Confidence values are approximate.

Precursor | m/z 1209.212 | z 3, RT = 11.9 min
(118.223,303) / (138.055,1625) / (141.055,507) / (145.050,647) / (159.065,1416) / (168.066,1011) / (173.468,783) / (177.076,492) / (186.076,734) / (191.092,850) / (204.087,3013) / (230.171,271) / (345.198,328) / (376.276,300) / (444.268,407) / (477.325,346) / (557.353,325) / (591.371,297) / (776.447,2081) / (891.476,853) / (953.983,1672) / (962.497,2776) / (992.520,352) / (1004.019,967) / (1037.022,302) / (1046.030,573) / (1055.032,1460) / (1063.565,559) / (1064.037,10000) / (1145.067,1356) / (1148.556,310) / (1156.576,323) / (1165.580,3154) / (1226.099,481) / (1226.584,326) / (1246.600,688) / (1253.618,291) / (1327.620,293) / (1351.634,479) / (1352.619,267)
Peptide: no reliable match
Observed mass: 3624.614 Da

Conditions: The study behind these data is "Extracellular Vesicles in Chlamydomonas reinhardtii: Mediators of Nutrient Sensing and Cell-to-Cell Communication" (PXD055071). organism=Chlamydomonas reinhardtii. Sample details: material: extracellular vesicles from culture medium. Peptides were produced with trypsin as the protease. Recorded with HCD fragmentation (instrument: Orbitrap Fusion).